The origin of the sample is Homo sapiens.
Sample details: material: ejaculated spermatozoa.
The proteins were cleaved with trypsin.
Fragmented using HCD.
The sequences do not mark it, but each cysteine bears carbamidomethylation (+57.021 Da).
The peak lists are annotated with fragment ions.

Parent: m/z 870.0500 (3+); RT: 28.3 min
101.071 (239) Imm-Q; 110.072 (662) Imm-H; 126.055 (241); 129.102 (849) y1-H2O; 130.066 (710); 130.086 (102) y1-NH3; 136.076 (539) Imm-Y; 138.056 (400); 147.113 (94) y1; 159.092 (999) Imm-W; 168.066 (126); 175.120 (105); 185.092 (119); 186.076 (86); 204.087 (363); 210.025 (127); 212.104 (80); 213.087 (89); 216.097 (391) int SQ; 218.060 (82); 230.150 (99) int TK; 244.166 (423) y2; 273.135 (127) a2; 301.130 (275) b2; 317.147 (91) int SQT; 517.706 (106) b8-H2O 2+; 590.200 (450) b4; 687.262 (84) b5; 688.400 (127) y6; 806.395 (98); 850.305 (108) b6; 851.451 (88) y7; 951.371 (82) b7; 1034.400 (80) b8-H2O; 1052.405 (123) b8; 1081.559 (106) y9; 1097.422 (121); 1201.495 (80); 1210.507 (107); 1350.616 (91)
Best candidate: HYCEPYTTWCQETYSQTKPK selected as M+1 (prob. 0.90)
Chemical formula: C115H163N29O37S2
Theoretical neutral mass: 2606.1206 Da
Matched intensity: 67%
Bonds covered: 11 of 19
Protein match: MICOS complex subunit MIC26 (APOO, Q9BUR5)
Residues: 69-88
Measured neutral mass: 2607.128 Da (M+1 peak)
Order not shown by the fragments: H1-Y2, C3-E4, W9-Q11, E12-T13, S15-K18